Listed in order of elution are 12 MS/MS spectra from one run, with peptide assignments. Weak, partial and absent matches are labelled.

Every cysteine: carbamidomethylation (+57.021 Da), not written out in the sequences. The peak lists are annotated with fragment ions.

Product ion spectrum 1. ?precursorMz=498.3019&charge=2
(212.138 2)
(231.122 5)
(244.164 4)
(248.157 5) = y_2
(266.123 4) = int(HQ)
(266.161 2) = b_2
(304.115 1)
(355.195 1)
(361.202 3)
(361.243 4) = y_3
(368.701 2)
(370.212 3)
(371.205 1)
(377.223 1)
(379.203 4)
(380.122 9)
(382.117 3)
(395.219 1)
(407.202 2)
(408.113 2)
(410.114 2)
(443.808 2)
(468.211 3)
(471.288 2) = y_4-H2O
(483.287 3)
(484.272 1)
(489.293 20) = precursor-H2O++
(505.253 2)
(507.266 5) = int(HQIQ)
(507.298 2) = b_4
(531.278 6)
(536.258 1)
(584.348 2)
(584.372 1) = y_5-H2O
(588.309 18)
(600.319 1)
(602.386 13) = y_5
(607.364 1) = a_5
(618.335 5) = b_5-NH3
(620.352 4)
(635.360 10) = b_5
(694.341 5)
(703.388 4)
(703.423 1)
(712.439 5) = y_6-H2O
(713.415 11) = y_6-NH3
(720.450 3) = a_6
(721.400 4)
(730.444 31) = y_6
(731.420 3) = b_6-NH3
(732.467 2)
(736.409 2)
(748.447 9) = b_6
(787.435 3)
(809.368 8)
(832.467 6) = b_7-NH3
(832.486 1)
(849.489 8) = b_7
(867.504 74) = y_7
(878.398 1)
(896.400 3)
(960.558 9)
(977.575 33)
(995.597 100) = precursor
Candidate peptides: {"KHQIQITK": "very strong"}

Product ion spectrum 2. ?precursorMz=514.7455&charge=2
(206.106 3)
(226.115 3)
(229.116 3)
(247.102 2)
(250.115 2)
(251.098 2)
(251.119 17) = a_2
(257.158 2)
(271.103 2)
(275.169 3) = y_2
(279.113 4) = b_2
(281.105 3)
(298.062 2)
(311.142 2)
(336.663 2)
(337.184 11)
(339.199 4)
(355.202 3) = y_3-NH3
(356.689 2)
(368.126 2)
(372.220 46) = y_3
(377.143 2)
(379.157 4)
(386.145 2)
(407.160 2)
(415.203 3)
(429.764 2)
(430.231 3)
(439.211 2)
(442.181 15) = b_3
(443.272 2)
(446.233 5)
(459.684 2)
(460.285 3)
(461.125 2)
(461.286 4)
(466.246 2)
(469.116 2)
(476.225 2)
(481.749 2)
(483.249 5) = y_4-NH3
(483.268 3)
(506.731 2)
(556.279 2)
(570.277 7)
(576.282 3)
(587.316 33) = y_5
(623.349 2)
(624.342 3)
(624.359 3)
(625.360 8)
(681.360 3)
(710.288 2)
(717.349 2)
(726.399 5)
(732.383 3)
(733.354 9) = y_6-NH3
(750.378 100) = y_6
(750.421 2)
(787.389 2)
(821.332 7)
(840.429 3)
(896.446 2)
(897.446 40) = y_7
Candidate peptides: {"MFYSQPQK": "very strong"}

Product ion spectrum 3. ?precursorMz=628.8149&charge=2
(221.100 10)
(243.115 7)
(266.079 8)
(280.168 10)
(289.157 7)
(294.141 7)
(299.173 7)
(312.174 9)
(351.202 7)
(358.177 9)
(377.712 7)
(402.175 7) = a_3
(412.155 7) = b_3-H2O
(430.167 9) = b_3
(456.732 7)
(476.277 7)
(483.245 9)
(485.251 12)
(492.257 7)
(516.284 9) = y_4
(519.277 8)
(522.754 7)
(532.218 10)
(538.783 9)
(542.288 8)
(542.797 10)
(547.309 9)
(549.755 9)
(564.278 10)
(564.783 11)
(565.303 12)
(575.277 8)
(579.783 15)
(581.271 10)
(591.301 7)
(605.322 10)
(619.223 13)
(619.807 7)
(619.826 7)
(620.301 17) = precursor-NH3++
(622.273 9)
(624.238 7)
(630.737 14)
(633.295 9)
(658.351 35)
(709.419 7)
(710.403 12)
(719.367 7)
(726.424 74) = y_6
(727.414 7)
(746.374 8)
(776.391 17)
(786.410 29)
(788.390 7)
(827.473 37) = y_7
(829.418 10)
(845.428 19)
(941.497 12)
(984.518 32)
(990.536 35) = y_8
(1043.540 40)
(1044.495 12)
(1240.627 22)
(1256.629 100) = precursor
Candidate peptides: {"EHYTPLNNIR": "weak"}

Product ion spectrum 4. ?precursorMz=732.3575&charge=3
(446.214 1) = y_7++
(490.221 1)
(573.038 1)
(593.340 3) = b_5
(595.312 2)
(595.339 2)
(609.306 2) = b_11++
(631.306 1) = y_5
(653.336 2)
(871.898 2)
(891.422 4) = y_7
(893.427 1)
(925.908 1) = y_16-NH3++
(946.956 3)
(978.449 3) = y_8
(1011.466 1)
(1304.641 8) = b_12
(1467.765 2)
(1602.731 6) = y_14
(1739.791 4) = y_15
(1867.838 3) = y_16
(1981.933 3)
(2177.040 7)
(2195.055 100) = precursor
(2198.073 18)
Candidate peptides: {"TLIQHPASMTHSPYTPEER": "strong"}

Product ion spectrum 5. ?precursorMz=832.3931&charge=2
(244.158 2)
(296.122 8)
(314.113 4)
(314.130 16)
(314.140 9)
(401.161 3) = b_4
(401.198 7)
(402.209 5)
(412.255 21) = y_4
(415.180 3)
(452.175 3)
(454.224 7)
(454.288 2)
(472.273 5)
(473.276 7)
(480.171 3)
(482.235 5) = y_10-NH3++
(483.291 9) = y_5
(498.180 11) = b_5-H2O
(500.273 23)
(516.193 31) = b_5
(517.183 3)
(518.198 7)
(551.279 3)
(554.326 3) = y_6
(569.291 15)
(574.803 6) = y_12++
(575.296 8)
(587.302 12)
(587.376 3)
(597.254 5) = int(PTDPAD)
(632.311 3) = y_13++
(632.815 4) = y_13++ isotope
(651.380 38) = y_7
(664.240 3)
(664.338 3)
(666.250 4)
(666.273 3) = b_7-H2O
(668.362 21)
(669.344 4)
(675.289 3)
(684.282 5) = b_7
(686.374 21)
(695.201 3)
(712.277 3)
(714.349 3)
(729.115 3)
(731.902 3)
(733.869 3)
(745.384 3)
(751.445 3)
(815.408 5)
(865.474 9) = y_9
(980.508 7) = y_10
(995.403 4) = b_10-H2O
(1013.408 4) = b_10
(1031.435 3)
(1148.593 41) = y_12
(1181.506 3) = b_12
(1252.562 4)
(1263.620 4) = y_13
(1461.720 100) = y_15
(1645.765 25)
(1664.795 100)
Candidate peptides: {"SDPTDPADDVPAAPAPK": "very strong"}

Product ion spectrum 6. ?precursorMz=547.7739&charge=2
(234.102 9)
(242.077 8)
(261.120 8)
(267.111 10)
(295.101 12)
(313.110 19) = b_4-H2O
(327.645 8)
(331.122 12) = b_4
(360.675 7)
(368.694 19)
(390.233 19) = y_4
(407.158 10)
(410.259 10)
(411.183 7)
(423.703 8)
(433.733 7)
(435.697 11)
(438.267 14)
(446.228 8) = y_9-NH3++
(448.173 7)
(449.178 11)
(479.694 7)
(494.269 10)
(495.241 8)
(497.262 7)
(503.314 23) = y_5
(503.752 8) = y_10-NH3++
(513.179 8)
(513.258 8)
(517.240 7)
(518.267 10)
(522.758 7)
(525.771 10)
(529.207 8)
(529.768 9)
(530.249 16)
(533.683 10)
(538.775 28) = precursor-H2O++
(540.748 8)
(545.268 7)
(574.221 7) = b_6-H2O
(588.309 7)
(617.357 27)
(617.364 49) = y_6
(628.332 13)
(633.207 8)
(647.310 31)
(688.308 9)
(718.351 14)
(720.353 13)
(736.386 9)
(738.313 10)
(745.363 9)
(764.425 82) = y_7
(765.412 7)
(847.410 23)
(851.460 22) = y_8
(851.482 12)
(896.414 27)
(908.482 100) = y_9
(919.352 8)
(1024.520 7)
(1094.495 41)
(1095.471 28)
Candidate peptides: {"ADGSFNITAAK": "very strong"}

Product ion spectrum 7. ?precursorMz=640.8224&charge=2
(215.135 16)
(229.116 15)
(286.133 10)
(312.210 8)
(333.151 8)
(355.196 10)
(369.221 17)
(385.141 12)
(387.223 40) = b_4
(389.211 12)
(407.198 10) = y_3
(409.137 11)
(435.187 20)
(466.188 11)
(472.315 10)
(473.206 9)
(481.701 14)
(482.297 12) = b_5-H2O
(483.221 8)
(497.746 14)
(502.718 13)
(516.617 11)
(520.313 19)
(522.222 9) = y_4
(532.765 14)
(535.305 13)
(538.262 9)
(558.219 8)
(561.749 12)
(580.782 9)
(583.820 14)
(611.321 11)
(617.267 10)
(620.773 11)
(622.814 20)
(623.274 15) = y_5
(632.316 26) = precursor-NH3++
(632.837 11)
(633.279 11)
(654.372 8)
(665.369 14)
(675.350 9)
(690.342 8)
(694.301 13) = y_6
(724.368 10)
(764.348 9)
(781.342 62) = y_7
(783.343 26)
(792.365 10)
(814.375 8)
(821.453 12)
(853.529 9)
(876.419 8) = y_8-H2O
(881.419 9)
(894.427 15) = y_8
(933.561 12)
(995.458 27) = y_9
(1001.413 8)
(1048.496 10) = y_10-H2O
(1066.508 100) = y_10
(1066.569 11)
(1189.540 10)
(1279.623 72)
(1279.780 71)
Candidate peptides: {"TLATISATDQ(deam)MK": "strong"}

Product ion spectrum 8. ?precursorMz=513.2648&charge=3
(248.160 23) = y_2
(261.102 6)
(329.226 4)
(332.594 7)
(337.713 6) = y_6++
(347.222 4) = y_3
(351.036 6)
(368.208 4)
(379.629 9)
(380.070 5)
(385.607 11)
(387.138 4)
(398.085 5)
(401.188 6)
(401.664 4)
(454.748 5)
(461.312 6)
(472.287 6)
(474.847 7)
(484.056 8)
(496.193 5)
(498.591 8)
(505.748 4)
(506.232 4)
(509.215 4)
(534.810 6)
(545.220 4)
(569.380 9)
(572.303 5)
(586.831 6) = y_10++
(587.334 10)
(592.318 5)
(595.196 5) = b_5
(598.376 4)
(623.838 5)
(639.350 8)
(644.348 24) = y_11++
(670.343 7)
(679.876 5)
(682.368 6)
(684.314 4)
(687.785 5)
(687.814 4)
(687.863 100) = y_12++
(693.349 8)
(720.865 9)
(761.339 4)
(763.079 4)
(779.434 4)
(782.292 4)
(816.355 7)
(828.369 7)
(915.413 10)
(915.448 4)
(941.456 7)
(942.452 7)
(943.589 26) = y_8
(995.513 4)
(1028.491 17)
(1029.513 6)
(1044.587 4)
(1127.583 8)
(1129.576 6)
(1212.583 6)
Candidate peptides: {"YSDNDLRDVIVTK": "very strong"}

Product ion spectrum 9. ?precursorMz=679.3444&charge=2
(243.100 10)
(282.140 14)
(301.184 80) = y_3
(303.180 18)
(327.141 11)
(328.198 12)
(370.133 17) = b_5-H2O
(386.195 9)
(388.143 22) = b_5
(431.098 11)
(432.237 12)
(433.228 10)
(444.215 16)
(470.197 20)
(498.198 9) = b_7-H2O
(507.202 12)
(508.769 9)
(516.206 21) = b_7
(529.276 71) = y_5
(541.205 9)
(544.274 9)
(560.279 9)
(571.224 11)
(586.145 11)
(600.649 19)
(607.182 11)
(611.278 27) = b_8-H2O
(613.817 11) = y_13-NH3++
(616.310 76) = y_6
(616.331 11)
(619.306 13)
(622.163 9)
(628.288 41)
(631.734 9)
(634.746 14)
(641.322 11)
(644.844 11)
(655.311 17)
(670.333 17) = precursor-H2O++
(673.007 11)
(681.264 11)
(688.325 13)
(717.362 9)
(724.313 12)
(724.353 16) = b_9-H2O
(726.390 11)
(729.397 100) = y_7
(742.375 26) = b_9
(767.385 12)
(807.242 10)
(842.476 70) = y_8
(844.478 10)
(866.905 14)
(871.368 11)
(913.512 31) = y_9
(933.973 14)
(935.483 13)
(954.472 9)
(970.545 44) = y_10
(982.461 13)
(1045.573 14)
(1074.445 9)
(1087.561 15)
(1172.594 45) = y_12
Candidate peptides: {"GGASDGAILSPMPGK": "very strong"}

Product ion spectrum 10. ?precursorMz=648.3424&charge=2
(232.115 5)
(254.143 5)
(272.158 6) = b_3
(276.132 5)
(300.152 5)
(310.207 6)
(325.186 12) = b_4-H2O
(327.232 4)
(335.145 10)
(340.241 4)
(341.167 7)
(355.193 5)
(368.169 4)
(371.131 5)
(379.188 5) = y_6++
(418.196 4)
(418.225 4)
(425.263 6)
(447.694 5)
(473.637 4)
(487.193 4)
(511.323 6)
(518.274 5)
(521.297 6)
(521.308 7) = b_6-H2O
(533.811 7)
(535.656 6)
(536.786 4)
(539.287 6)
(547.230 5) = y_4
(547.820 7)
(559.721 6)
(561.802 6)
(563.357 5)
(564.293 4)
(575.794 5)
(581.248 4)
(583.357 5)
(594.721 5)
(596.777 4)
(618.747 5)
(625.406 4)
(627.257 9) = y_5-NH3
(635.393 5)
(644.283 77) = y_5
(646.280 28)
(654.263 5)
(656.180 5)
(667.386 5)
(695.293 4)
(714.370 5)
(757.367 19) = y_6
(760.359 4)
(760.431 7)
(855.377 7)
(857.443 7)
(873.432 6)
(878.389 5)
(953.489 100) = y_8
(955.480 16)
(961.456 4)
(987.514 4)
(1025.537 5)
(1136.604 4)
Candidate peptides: {"ALSAPVLPPDCR": "very strong"}

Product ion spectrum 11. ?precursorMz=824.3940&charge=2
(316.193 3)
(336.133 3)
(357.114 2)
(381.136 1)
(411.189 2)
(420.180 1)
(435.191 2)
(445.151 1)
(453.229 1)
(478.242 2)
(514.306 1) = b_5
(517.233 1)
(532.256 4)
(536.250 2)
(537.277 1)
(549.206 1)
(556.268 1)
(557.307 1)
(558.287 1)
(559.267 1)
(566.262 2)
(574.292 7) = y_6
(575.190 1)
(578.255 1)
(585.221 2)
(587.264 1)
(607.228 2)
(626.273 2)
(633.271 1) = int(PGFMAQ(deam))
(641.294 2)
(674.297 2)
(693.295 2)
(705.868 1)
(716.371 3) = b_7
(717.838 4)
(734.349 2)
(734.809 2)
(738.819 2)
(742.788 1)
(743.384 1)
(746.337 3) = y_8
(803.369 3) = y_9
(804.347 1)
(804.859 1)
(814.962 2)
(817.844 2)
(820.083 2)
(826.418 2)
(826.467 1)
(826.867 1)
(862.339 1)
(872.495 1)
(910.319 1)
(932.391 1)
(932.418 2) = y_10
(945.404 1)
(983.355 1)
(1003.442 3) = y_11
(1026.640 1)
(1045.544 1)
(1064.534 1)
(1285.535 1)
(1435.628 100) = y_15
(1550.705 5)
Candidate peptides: {"VIPGFMAQ(deam)GGDPSGTGR": "weak"}

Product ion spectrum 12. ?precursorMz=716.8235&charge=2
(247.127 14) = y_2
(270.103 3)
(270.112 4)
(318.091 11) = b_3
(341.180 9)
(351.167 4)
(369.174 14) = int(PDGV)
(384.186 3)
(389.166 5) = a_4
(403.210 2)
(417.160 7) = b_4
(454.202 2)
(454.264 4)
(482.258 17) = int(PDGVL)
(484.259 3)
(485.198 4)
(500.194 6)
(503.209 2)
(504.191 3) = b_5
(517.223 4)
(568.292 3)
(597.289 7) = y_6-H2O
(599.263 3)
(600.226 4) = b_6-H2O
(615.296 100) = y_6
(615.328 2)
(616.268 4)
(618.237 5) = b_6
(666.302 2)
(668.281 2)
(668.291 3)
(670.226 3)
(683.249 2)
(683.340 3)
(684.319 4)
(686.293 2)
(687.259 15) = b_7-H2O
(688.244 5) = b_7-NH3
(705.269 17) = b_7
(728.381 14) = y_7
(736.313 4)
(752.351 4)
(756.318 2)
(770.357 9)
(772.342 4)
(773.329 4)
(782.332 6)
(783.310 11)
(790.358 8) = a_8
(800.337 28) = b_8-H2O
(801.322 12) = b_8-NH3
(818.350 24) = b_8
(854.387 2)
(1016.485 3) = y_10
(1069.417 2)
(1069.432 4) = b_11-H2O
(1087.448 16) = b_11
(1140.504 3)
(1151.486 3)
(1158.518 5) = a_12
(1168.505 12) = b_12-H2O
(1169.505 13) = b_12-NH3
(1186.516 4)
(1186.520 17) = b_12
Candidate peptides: {"DSDVSNSLPDGVLD": "very strong"}

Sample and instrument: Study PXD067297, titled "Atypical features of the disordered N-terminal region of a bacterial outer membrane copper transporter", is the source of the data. Biological source: Caulobacter vibrioides NA1000. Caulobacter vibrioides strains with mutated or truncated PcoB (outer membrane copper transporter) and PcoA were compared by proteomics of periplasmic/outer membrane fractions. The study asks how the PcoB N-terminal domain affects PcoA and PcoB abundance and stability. Protease: trypsin. The instrument in this experiment was timsTOF Pro.